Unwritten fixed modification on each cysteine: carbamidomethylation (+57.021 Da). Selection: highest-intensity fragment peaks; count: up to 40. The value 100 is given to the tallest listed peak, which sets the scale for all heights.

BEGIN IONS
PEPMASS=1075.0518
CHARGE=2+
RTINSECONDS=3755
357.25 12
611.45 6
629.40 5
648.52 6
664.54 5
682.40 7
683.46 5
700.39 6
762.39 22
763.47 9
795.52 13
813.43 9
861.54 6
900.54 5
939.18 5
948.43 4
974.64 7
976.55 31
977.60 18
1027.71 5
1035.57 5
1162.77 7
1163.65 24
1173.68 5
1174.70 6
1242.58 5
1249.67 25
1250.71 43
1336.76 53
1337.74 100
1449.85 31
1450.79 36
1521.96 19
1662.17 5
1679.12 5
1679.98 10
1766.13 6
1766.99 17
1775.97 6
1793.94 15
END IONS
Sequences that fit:
#1 AIAQSGTAISSWS[+27.9949]VNYQPLK [0.90]
Monoisotopic mass: 2148.0851 Da; Precursor mass error: +1.8 ppm; Explained intensity: 48%; Cleavages seen: 12 of 19; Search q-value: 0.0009; Residues whose order the peaks leave open: A1-Q4, G6-T7, Y16-Q17, P18-K20
Fragment assignments:
357.25: y3
611.45: b7-H2O
629.40: b7
648.52: y5
682.40: b8-H2O
700.39: b8
762.39: y6
763.47: y6 isotope
795.52: b9-H2O
813.43: b9
861.54: y7
900.54: b10
976.55: y8
977.60: y8 isotope
1162.77: y9
1173.68: b12
1249.67: y10
1336.76: y11
1449.85: y12
1679.12: y15
1766.13: y16
1775.97: b17-NH3

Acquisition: Species listed for the study: Mus musculus and Rattus norvegicus. Sample conditions: material: brain membrane fraction; treatment: affinity purification with anti-GBRA1; method: Orbitrap Elite, CID top10. Enzyme: trypsin. Fragment tolerance: 0.5 m/z.